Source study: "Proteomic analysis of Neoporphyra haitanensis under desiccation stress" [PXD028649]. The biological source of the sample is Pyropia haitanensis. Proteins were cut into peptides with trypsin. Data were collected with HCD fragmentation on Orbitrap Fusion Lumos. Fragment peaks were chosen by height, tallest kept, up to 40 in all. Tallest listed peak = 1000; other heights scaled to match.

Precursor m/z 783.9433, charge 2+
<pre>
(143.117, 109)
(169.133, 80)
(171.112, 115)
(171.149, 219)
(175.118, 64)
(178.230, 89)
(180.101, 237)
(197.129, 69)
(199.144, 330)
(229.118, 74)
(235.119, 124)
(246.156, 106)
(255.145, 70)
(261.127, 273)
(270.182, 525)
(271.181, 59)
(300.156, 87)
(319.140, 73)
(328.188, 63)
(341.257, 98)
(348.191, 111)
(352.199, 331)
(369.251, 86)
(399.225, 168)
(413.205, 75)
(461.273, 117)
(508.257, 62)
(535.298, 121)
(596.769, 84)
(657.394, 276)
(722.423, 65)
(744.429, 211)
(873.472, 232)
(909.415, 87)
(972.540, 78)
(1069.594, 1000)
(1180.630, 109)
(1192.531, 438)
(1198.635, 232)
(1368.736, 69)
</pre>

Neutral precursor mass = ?
From (m/z − 1.00728) × 2 we get 1565.872 Da.

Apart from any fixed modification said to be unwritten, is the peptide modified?
No, nothing to report.

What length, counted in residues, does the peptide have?
16 residues long.

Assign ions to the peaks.
ion	m/z
internal VA-CO	143.117
internal PV-CO	169.133
internal VA	171.112
a(2)	171.149
internal PV	197.129
b(2)	199.144
internal VE	229.118
b(3)	270.182
internal AVE	300.156
a(4)	341.257
y(4)	348.191
b(4)	369.251
internal VAVE	399.225
internal PVES	413.205
y(5)	461.273
y(11)++	535.298
y(7)	657.394
y(8)	744.429
y(9)	873.472
y(10)	972.540
y(11)	1069.594
y(12)-H2O	1180.630
y(12)	1198.635
y(14)	1368.736

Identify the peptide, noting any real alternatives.
VVAVEPVESPVLSGGK
Match confidence: confident, 99%
Other contenders: none